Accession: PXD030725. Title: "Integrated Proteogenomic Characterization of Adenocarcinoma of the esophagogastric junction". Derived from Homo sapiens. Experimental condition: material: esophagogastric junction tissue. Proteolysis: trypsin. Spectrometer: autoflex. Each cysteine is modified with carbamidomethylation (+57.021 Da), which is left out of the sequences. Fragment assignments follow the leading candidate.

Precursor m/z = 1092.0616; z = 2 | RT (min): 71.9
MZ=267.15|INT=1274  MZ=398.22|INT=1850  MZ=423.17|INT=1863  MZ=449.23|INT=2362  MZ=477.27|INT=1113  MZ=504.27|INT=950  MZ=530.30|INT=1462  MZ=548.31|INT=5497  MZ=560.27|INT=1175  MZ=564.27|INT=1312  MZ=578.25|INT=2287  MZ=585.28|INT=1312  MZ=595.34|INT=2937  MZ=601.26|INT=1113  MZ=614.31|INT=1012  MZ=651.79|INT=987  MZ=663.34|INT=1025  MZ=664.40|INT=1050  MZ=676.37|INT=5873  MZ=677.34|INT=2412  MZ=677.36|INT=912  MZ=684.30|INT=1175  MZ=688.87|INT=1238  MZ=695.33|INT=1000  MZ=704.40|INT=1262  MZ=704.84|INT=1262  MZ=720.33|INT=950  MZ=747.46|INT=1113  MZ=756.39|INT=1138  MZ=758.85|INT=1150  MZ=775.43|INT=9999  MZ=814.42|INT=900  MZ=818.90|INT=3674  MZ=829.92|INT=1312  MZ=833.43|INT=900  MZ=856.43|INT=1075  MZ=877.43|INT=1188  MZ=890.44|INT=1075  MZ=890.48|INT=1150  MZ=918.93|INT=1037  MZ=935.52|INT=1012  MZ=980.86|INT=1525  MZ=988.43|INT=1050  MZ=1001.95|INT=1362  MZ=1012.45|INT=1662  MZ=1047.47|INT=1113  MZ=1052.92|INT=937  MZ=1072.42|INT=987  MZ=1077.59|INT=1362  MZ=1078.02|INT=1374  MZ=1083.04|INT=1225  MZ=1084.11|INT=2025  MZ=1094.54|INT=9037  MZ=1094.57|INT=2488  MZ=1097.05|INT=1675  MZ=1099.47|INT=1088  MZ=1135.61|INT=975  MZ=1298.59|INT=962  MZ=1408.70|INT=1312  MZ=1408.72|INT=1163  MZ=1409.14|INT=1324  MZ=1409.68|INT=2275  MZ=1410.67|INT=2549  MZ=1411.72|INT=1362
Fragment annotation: 578.25 is y5; 677.34 is y6; 877.43 is y8; 1408.70 is y13; 704.84 is y13(2+); 449.23 is b4; 548.31 is b5; 676.37 is b6; 775.43 is b7; 530.30 is b5-H2O; 1083.04 is p-H2O(2+)
Potential peptides:
- TYLAVQVPYGDVVTVACEAK, probability 0.90
Mods: only the fixed ones
Explained intensity: 31%
Bonds covered: 7 of 19
Source protein: Matrix-remodeling-associated protein 5 (MXRA5, Q9NR99)
Protein positions: 2352-2371
Protein's organism: Homo sapiens